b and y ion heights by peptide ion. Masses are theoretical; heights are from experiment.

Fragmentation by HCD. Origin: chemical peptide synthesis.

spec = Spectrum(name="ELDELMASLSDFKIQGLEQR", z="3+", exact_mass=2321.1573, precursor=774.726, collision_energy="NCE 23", mz=np.array([861.946, 796.426, 760.907, 1040.523, 918.488, 660.849, 717.391, 983.009, 243.134, 358.161, 600.288, 487.203, 602.326, 617.333, 730.384, 731.328, 559.819, 802.365, 843.468, 486.285, 303.178, 365.696, 432.220, 889.397, 422.238, 545.304, 1118.632]), intensity=np.array([100, 86, 49, 40, 34, 25, 17, 12, 10, 10, 10, 9, 9, 8, 7, 6, 5, 4, 4, 3, 2, 2, 2, 2, 1, 1, 1]), annotation=["y15^2", "y14^2", "y13^2", "y18^2", "y16^2", "y11^2", "y12^2", "y17^2", "b2", "b3", "b5", "b4", "y5", "y10^2", "y6", "b6", "y9^2", "b7", "y7", "y8^2", "y2", "y6^2", "y3", "b8", "y7^2", "y4", "y9"])

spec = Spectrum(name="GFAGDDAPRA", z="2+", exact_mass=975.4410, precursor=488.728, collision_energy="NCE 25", mz=np.array([701.321, 772.358, 205.097, 386.683, 276.134, 529.273, 343.209, 644.300, 414.246, 460.217, 333.156, 448.183, 322.654, 246.156, 351.164, 563.210, 634.247]), intensity=np.array([100, 100, 91, 39, 33, 30, 25, 25, 24, 8, 6, 5, 3, 2, 2, 2, 2]), annotation=["y7", "y8", "b2", "y8^2", "b3", "y5", "y3", "y6", "y4", "y9^2", "b4", "b5", "y6^2", "y2", "y7^2", "b6", "b7"])

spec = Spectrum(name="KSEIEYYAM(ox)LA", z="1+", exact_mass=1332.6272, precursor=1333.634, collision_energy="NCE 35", mz=np.array([750.367, 913.430, 587.304, 984.467, 458.261, 345.177, 1131.503, 350.174, 216.134, 421.212, 1244.587, 584.275, 203.139, 747.338]), intensity=np.array([100, 79, 75, 69, 41, 34, 26, 21, 12, 11, 11, 6, 4, 4]), annotation=["b6", "b7", "b5", "b8", "b4", "b3", "b9", "y3", "b2", "y4", "b10", "y5", "y2", "y6"])

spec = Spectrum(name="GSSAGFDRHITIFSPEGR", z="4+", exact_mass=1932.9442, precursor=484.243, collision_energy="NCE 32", mz=np.array([458.236, 229.622, 361.183, 565.273, 232.140, 545.268, 621.815, 692.336, 175.119, 514.749, 695.349, 915.407, 145.061, 805.420, 816.418, 906.468, 273.138, 1028.491]), intensity=np.array([100, 61, 43, 42, 41, 30, 22, 19, 16, 13, 10, 9, 8, 5, 5, 5, 4, 2]), annotation=["y4", "y4^2", "y3", "b11^2", "y2", "y5", "b12^2", "y6", "y1", "b10^2", "b13^2", "b9", "b2", "y7", "y14^2", "y8", "y5^2", "b10"])

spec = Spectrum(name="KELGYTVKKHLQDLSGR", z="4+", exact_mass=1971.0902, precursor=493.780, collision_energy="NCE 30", mz=np.array([615.339, 547.283, 591.341, 572.325, 319.172, 432.257, 675.342, 534.630, 463.246, 640.875, 801.442, 691.399, 175.119, 527.294, 427.586, 461.269, 338.175, 692.361, 788.426, 925.485, 394.717, 428.250, 514.288, 515.623, 232.140, 649.385, 258.145, 394.563, 772.931, 371.229, 475.945, 524.313, 551.982, 592.843, 1053.580]), intensity=np.array([100, 71, 59, 56, 44, 39, 39, 32, 27, 27, 27, 22, 20, 20, 17, 17, 12, 12, 12, 12, 10, 10, 10, 10, 7, 7, 5, 5, 5, 2, 2, 2, 2, 2, 2]), annotation=["y16^3", "y5", "y10^2", "y15^3", "y3", "y4", "y6", "y14^3", "y8^2", "y11^2", "y14^2", "y12^2", "y1", "y9^2", "y11^3", "y12^3", "y6^2", "b6", "y7", "y8", "y7^2", "b4", "b13^3", "y13^3", "y2", "b11^2", "b2", "y10^3", "y13^2", "b3", "b12^3", "b9^2", "b14^3", "b10^2", "y9"])

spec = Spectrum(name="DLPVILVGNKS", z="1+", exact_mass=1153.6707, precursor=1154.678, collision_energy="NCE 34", mz=np.array([538.324, 425.239, 651.408, 326.171, 504.278, 617.362, 405.209, 730.446, 926.567, 750.476, 229.118, 234.145, 348.188, 807.497, 1039.651, 829.514]), intensity=np.array([100, 91, 51, 40, 32, 30, 25, 17, 17, 12, 8, 7, 6, 5, 4, 1]), annotation=["b5", "b4", "b6", "b3", "y5", "y6", "y4", "y7", "y9", "b7", "b2", "y2", "y3", "b8", "y10", "y8"])

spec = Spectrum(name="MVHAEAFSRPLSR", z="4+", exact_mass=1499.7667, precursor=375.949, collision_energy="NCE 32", mz=np.array([567.307, 467.267, 424.227, 431.748, 358.214, 472.288, 531.788, 175.119, 220.110, 368.175, 635.836, 376.187, 457.249, 236.648, 262.151, 314.698, 439.212, 375.235, 639.292, 284.631, 288.168]), intensity=np.array([100, 64, 60, 49, 44, 32, 32, 15, 14, 9, 9, 4, 4, 3, 3, 3, 3, 2, 2, 1, 1]), annotation=["y10^2", "y8^2", "y11^3", "y7^2", "y6^2", "y4", "y9^2", "y1", "b4^2", "b3", "y11^2", "b10^3", "y12^3", "y4^2", "y2", "y5^2", "b4", "y3", "b6", "b5^2", "y7^3"])

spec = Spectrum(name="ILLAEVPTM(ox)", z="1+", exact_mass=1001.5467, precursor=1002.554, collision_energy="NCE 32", mz=np.array([364.154, 227.175, 166.053, 540.339, 267.101, 463.222, 340.259, 411.297, 639.408]), intensity=np.array([100, 17, 16, 16, 15, 12, 11, 7, 4]), annotation=["y3", "b2", "y1", "b5", "y2", "y4", "b3", "b4", "b6"])